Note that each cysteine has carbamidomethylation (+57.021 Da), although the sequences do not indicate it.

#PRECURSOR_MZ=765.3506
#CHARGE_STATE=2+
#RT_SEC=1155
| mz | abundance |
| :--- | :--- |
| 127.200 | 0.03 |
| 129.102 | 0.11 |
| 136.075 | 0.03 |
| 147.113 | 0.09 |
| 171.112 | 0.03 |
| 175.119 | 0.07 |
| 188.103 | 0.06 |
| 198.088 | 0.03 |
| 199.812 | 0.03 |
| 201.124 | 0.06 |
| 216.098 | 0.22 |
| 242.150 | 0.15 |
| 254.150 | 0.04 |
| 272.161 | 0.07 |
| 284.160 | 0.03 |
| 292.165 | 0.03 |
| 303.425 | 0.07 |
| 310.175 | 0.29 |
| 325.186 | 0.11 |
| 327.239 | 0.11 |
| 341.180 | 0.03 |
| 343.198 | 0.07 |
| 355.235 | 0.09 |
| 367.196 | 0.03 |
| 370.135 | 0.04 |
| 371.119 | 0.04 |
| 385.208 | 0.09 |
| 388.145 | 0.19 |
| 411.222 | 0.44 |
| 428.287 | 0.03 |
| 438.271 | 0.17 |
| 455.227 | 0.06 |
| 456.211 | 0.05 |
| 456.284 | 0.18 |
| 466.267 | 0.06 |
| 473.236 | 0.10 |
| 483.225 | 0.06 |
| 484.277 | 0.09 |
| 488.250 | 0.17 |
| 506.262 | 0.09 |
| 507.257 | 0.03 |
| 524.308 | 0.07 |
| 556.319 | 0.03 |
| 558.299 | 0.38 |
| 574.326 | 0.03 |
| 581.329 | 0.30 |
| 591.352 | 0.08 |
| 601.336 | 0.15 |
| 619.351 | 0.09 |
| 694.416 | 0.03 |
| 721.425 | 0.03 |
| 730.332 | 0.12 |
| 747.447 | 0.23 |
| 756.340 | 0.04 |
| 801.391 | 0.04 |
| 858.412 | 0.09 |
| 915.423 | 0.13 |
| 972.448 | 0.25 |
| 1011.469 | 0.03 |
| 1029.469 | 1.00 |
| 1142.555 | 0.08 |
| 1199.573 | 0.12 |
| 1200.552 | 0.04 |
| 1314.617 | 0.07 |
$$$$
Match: NTDGIGGGGAGDGPQTR, secure
Modified residues: none
Chemical formula: C59H96N22O26
Mass error: +0.0 ppm
Share of listed intensity explained: 41%
Bonds covered: 10 of 16
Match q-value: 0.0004
Neutral mass: 1528.687 Da
Residues the ladder does not order: N1-T2, A10-D12, G13-T16
Assignments: y1 at 175.119, y5 at 558.299, y8 at 801.391, y9 at 858.412, y10 at 915.423, y11 at 972.448, y12 at 1029.469, y13 at 1142.555, y14 at 1199.573, y15 at 1314.617, b2 at 216.098, b4 at 388.145, y12-H2O at 1011.469, b2-H2O at 198.088, b4-H2O at 370.135, b4-NH3 at 371.119, b5-H2O at 483.225, a2 at 188.103, prec-H2O++ at 756.340, int. GI at 171.112

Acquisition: Protein cleavage by trypsin. The experiment used HCD for fragmentation.